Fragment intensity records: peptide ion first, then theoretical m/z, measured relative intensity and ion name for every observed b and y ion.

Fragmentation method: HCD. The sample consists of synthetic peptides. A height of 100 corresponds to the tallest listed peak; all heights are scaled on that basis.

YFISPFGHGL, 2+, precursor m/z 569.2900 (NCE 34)
132.10 [17] "y1"; 189.12 [2] "y2"; 311.14 [87] "b2"; 314.17 [14] "y6(2+)"; 326.18 [39] "y3";
357.68 [3] "y7(2+)"; 383.20 [28] "y4"; 424.22 [5] "b3"; 511.26 [4] "b4"; 530.27 [16] "y5";
627.32 [100] "y6"; 714.36 [90] "y7"; 827.44 [55] "y8"; 974.51 [14] "y9"

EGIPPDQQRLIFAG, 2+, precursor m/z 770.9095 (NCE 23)
147.08 [1] "y2"; 187.07 [2] "b2"; 294.14 [2] "y3"; 300.16 [2] "b3"; 397.21 [1] "b4";
407.23 [1] "y4"; 511.26 [1] "b9(2+)"; 520.31 [1] "y5"; 524.28 [1] "y9(2+)"; 567.80 [1] "b10(2+)";
572.81 [1] "y10(2+)"; 609.29 [1] "b6"; 621.34 [100] "y11(2+)"; 624.34 [2] "b11(2+)"; 676.41 [1] "y6";
677.88 [1] "y12(2+)"; 697.88 [3] "b12(2+)"; 733.39 [2] "b13(2+)"; 737.35 [1] "b7"; 804.47 [1] "y7";
865.41 [1] "b8"; 932.53 [1] "y8"; 1021.51 [1] "b9"; 1047.56 [1] "y9"; 1134.59 [1] "b10";
1144.61 [3] "y10"; 1241.66 [7] "y11"; 1247.67 [2] "b11"; 1394.74 [1] "b12"

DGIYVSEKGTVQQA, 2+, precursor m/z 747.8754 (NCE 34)
173.06 [8] "b2"; 218.11 [21] "y2"; 286.14 [100] "b3"; 346.17 [7] "y3"; 445.24 [2] "y4";
449.20 [27] "b4"; 548.27 [9] "b5"; 603.31 [4] "y6"; 635.30 [3] "b6"; 731.40 [13] "y7";
860.45 [5] "y8"; 947.48 [31] "y9"; 949.46 [4] "b9"; 1046.55 [15] "y10"; 1050.51 [5] "b10";
1149.58 [4] "b11"; 1209.61 [8] "y11"

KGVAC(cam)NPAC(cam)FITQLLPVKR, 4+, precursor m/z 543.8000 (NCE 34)
175.12 [32] "y1"; 250.17 [9] "y4(2+)"; 315.66 [10] "b6(2+)"; 356.23 [14] "b4"; 364.18 [6] "b7(2+)";
402.28 [3] "y3"; 477.81 [18] "y8(2+)"; 499.34 [77] "y4"; 514.97 [9] "y13(3+)"; 516.26 [13] "b5";
534.35 [11] "y9(2+)"; 607.88 [16] "y10(2+)"; 612.42 [29] "y5"; 630.30 [100] "b6"; 687.90 [40] "y11(2+)";
723.42 [7] "y12(2+)"; 725.50 [22] "y6"; 771.94 [7] "y13(2+)"; 798.39 [11] "b8"; 853.56 [17] "y7";
954.61 [33] "y8"; 1067.69 [11] "y9"

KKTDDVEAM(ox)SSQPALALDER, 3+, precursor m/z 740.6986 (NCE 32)
129.10 [15] "b2(2+)"; 175.12 [12] "y1"; 257.20 [4] "b2"; 304.16 [41] "y2"; 344.19 [1] "b6(2+)";
358.70 [1] "y6(2+)"; 408.71 [1] "b7(2+)"; 419.19 [6] "y3"; 442.75 [16] "y8(2+)"; 444.23 [5] "b8(2+)";
473.27 [3] "b4"; 517.74 [6] "b9(2+)"; 532.27 [10] "y4"; 561.26 [5] "b10(2+)"; 588.30 [4] "b5";
603.31 [23] "y5"; 604.78 [4] "b11(2+)"; 668.81 [5] "b12(2+)"; 687.37 [6] "b6"; 716.39 [21] "y6";
752.85 [2] "b14(2+)"; 787.43 [14] "y7"; 816.41 [6] "b7"; 884.48 [100] "y8"; 887.45 [10] "b8";
1012.54 [6] "y9"; 1034.48 [3] "b9"; 1046.50 [2] "y19(2+)"; 1099.57 [4] "y10"; 1121.51 [1] "b10";
1186.61 [3] "y11"; 1208.55 [2] "b11"; 1336.60 [3] "b12"

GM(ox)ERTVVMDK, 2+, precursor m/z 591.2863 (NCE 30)
147.11 [100] "y1"; 262.14 [58] "y2"; 393.18 [47] "y3"; 492.25 [12] "y4"; 690.32 [28] "b6";
789.39 [52] "b7"; 920.43 [43] "b8"; 1035.46 [44] "b9"

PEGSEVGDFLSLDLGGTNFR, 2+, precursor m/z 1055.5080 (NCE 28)
175.12 [7] "y1"; 227.10 [19] "b2"; 284.12 [14] "b3"; 371.16 [17] "b4"; 500.20 [43] "b5";
594.30 [12] "y5"; 599.27 [38] "b6"; 651.32 [33] "y6"; 656.29 [10] "b7"; 764.40 [46] "y7";
771.32 [41] "b8"; 879.43 [39] "y8"; 918.38 [20] "b9"; 942.46 [10] "y18(2+)"; 992.52 [25] "y9";
1031.47 [24] "b10"; 1079.55 [83] "y10"; 1192.63 [38] "y11"; 1339.70 [50] "y12"; 1346.61 [23] "b13";
1454.73 [25] "y13"; 1511.75 [100] "y14"; 1610.82 [26] "y15"; 1739.86 [9] "y16"

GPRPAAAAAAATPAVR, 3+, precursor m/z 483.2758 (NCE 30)
175.12 [14] "y1"; 221.64 [20] "y4(2+)"; 272.17 [10] "y5(2+)"; 274.19 [2] "y2"; 275.66 [3] "b6(2+)";
311.18 [29] "b7(2+)"; 311.18 [29] "b3"; 345.22 [5] "y3"; 346.70 [87] "b8(2+)"; 382.21 [100] "b9(2+)";
417.73 [36] "b10(2+)"; 442.28 [98] "y4"; 453.25 [8] "b11(2+)"; 479.27 [3] "b5"; 503.78 [7] "b12(2+)";
543.32 [59] "y5"; 550.31 [19] "b6"; 614.36 [86] "y6"; 621.35 [65] "b7"; 647.37 [3] "y14(2+)";
685.40 [60] "y7"; 692.38 [91] "b8"; 756.44 [22] "y8"; 763.42 [50] "b9"; 827.47 [4] "y9";
834.46 [16] "b10"; 905.50 [5] "b11"; 1006.54 [1] "b12"

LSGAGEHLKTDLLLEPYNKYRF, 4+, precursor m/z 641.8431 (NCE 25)
166.09 [17] "y1"; 201.12 [17] "b2"; 485.25 [1] "y3"; 494.26 [14] "y7(2+)"; 555.28 [2] "b11(2+)";
611.82 [3] "b12(2+)"; 615.32 [6] "y9(2+)"; 638.36 [4] "y15(3+)"; 668.37 [4] "b13(2+)"; 684.04 [3] "y16(3+)";
727.39 [2] "y5"; 728.40 [4] "y11(2+)"; 746.06 [10] "y18(3+)"; 769.74 [6] "y19(3+)"; 788.75 [94] "y20(3+)";
789.43 [71] "b15(2+)"; 800.43 [4] "b21(3+)"; 817.76 [100] "y21(3+)"; 836.44 [6] "y13(2+)"; 987.50 [8] "y7"